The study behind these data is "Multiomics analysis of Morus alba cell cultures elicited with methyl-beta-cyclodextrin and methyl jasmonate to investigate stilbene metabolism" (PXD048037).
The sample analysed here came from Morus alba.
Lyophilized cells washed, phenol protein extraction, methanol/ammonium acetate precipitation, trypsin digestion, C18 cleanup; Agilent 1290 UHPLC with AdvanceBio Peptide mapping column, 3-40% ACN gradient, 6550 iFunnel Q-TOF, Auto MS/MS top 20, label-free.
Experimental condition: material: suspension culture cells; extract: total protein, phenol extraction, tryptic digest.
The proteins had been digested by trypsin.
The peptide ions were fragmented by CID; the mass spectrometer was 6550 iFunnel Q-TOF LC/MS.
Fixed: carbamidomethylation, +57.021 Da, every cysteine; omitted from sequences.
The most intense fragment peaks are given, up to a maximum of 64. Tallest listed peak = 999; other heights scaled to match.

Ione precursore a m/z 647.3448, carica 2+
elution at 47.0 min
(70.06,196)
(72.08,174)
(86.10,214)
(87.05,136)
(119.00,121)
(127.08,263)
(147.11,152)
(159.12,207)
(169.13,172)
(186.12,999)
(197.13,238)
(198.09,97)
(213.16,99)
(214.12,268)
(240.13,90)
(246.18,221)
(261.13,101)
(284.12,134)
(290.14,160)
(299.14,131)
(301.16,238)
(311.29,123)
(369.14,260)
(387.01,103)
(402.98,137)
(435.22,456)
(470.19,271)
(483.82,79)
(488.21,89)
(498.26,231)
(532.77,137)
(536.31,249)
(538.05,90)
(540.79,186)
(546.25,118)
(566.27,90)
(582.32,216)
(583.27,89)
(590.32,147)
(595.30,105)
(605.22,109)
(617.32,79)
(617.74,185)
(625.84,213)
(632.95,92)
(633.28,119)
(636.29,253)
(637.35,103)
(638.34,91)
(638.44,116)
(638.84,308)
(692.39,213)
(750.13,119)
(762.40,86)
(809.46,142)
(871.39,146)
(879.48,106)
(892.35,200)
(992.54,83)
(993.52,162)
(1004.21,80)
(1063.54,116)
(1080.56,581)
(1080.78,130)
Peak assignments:
186.12: a2
1080.56: y9
214.12: b2
536.31: y4
86.10: L/I immonium
540.79: y9^2+
72.08: V immonium
993.52: y8
147.11: y1
590.32: y10^2+
87.05: a1
284.12: b3-NH3
1063.54: y9-NH3
879.48: y7
637.35: y5
638.34: p-H2O^2+
Rank 1: NVSNAK[Carbamyl]TFLEK
Match probability: 0.80
Neutral mass: 1292.675 Da